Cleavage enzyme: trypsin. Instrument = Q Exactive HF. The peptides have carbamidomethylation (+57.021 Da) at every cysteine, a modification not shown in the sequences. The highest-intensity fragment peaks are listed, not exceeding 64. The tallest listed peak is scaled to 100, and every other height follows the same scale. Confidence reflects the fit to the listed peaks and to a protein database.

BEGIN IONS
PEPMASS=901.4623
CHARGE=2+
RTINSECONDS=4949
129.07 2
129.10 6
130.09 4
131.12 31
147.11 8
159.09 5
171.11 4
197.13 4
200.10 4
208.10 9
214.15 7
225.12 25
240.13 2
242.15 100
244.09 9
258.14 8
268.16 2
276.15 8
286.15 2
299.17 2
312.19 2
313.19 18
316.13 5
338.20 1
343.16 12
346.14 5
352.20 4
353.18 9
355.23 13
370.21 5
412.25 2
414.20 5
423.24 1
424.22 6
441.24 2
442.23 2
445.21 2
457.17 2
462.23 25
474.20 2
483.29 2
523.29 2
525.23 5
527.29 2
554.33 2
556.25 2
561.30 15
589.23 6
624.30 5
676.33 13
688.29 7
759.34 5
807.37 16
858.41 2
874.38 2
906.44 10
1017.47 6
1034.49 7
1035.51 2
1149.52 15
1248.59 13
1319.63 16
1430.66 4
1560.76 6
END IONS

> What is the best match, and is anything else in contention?
LQLQAVDQVMDVWEK
Estimated confidence: 0.99
Other candidates: none

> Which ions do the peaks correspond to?
242.15 = b(2); 462.23 = y(3); 225.12 = b(2)-NH3; 313.19 = internal LQA; 807.37 = y(6); 1319.63 = y(11); 561.30 = y(4); 1149.52 = y(9); 676.33 = y(5); 355.23 = b(3); 1248.59 = y(10); 343.16 = internal VDQ; 906.44 = y(7); 244.09 = internal DQ; 276.15 = y(2); 258.14 = y(2)-H2O; 147.11 = y(1); 214.15 = a(2); 1034.49 = y(8); 1017.47 = y(8)-NH3; 1560.76 = y(13); 129.10 = y(1)-H2O; 159.09 = Imm-W; 414.20 = internal QAVD; 370.21 = internal QLQ; 316.13 = internal WE; 346.14 = internal VMD; 1430.66 = y(12)-NH3; 130.09 = y(1)-NH3; 200.10 = internal QA; 171.11 = internal AV; 412.25 = internal LQAV; 442.23 = internal VDQV; 299.17 = internal QAV; 441.24 = internal QLQA; 286.15 = internal VW; 483.29 = b(4); 554.33 = b(5); 474.20 = internal DQVM; 338.20 = b(3)-NH3

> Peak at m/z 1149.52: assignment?
Peak m/z 1149.52 -> y(9): the last 9 residues (DQVMDVWEK), charge 1+.